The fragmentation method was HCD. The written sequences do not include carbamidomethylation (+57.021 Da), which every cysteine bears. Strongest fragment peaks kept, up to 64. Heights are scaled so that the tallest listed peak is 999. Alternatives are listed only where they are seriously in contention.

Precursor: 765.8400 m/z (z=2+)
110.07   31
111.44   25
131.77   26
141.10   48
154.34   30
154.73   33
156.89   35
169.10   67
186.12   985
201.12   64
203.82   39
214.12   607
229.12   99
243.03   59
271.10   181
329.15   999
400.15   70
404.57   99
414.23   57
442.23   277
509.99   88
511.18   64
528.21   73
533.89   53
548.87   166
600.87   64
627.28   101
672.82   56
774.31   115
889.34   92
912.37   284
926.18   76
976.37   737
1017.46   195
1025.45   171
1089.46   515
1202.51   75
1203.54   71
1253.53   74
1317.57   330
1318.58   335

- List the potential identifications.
  NVDLLSDM[Oxidation]VQEHD
Probability: 99%
Runners-up: -

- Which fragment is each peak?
  * 271.10 = y2
* 400.15 = y3
* 528.21 = y4
* 627.28 = y5
* 774.31 = y6
* 889.34 = y7
* 976.37 = y8
* 1089.46 = y9
* 1317.57 = y11
* 214.12 = b2
* 329.15 = b3
* 442.23 = b4
* 511.18 = y4-NH3
* 912.37 = y8-CH4SO
* 186.12 = a2
* 414.23 = a4
* 201.12 = int(LS)
* 229.12 = int(DL)
* 110.07 = imm(H)
* 1318.58 = y11 13C

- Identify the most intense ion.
  m/z 329.15 is due to b3, that is, the first 3 residues (NVD), charge 1+.

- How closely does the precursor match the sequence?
  Theoretical m/z 765.8407; mass error -0.9 ppm.

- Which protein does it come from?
  Nucleosome assembly protein 1-like 1 (NAP1L1, P55209), residues 177 to 189.